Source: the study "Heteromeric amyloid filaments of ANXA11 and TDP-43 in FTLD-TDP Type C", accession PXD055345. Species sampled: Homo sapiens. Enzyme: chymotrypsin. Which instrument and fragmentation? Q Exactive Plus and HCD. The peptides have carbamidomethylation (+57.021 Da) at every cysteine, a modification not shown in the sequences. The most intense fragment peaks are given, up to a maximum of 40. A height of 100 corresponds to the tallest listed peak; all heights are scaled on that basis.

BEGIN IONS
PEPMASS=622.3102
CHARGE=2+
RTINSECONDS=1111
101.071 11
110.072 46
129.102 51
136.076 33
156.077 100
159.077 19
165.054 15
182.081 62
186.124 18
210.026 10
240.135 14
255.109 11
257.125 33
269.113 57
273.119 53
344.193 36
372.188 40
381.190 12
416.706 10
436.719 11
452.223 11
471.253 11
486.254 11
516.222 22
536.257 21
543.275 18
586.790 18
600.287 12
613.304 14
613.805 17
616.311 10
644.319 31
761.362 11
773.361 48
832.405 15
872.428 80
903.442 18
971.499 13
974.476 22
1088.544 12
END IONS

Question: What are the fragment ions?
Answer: 156.077 is y1, 257.125 is y2, 516.222 is y4, 644.319 is y5, 773.361 is y6, 872.428 is y7, 436.719 is y7++, 971.499 is y8, 486.254 is y8++, 543.275 is y9++, 586.790 is y10++, 159.077 is b2, 273.119 is b3, 372.188 is b4, 471.253 is b5, 1088.544 is b10, 255.109 is b3-H2O, 536.257 is b10-NH3++, 344.193 is a4, 613.304 is prec-H2O++, 110.072 is imm(H), 613.805 is prec-H2O++ iso1

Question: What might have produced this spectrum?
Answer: ASNVVEKCVTH
Probability: 99%

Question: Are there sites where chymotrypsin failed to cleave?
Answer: Zero.

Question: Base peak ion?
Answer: At m/z 156.077: y1, corresponding to the last residue (H), charge 1+.